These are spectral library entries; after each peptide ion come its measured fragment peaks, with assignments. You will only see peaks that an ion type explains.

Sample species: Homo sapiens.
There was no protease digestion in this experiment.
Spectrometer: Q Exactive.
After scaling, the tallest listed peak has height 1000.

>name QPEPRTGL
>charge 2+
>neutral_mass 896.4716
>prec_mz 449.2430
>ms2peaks
132.102 ... 81 (y1)
189.124 ... 40 (y2)
208.108 ... 106 (b2-H2O)
209.092 ... 165 (b2-NH3)
337.153 ... 33 (b3-H2O)
338.133 ... 87 (b3-NH3)
446.272 ... 84 (y4)
480.254 ... 27 (int(PEPR))
543.324 ... 1000 (y5)
591.282 ... 54 (b5-NH3)
654.356 ... 266 (y6-H2O)
672.367 ... 254 (y6)
692.335 ... 41 (b6-NH3)
749.357 ... 192 (b7-NH3)
769.416 ... 84 (y7)
//
Est. probability: 99%

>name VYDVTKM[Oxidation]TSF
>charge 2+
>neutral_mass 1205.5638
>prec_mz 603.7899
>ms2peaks
120.079 ... 193 (Imm-F)
136.075 ... 812 (Imm-Y)
166.086 ... 227 (y1)
235.109 ... 41 (y2-H2O)
235.144 ... 1000 (a2)
253.118 ... 100 (y2)
263.139 ... 311 (b2)
316.150 ... 65 (int(DVT))
377.183 ... 48 (int(TKM[Oxidation]))
378.165 ... 422 (b3)
444.247 ... 71 (int(DVTK))
449.242 ... 63 (a4)
477.236 ... 36 (b4)
479.214 ... 44 (int(YDVT))
483.190 ... 38 (y4-H2O)
501.199 ... 52 (y4)
629.298 ... 154 (y5)
666.346 ... 158 (y6-CH4SO)
730.343 ... 366 (y6)
765.410 ... 65 (y7-CH4SO)
829.410 ... 192 (y7)
926.432 ... 86 (y8-H2O)
944.438 ... 801 (y8)
1107.502 ... 103 (y9)
//
Est. probability: 99%

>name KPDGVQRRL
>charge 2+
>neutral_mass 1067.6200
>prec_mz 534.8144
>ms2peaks
341.181 ... 14 (b3)
728.451 ... 128 (y6)
826.450 ... 20 (y7-NH3)
843.484 ... 27 (y7)
923.506 ... 20 (y8-NH3)
937.532 ... 51 (b8)
940.530 ... 29 (y8)
1068.625 ... 1000 (p)
//
Est. probability: 90%

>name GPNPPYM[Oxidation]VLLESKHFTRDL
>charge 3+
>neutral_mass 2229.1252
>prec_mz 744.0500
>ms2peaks
120.078 ... 23 (Imm-F)
127.086 ... 33 (a2)
136.075 ... 13 (Imm-Y)
155.081 ... 24 (b2)
212.103 ... 12 (int(PN))
252.098 ... 12 (b3-NH3)
269.125 ... 20 (b3)
349.150 ... 16 (b4-NH3)
502.269 ... 13 (y8 2+)
504.278 ... 13 (y4)
651.344 ... 30 (y5)
654.678 ... 21 (y16 3+)
788.407 ... 103 (y6)
884.456 ... 11 (y14 2+)
973.005 ... 12 (y16-NH3 2+)
1003.529 ... 16 (y8)
1038.531 ... 27 (y17 2+)
1132.573 ... 19 (y9)
1245.652 ... 17 (y10)
1864.959 ... 117 (y15)
1898.017 ... 348 (y16-CH4SO)
1962.014 ... 1000 (y16)
//
Est. probability: 99%